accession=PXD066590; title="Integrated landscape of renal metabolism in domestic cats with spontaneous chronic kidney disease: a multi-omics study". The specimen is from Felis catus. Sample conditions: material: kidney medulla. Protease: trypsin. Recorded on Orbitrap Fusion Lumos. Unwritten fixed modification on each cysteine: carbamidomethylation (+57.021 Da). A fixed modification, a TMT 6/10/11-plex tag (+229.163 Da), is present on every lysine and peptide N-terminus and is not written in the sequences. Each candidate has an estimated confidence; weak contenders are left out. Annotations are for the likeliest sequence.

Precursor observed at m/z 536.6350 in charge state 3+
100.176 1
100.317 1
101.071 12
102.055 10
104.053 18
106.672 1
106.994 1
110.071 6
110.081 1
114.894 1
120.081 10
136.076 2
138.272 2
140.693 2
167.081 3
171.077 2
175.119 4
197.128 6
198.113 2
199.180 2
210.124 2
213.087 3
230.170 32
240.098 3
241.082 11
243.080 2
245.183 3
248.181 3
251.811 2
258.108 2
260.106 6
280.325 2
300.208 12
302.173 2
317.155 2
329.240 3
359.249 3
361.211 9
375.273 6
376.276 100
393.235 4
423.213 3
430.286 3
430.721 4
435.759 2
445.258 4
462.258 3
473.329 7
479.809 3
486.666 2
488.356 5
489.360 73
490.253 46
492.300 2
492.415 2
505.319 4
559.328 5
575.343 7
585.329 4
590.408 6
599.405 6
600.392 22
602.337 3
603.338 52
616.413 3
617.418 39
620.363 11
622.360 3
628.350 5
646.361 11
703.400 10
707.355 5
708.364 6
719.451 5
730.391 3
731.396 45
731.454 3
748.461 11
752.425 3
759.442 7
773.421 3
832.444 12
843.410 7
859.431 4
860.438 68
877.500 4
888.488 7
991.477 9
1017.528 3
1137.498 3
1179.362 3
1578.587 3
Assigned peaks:
y1: 376.276
y2: 489.360
y2 2+: 245.183
y3: 617.418
y4: 748.461
y5: 877.500
b1: 361.211
b2: 490.253
b3: 603.338
b4: 731.396
b5: 860.438
b6: 991.477
y1-NH3: 359.249
y3-H2O: 599.405
y3-NH3: 600.392
b3-H2O: 585.329
b5-NH3: 843.410
a2: 462.258
a3: 575.343
a4: 703.400
a5: 832.444
int. QE-H2O: 240.098
int. QE: 258.108
int. MQ: 260.106
imm(Q): 101.071
imm(E): 102.055
imm(M): 104.053
whole tag: 230.170
What it could be:
1) MELQEMQLK | low
2) MEIQEMQLK | low
I/L variants: identical fragment masses.
Neutral mass: 1606.883 Da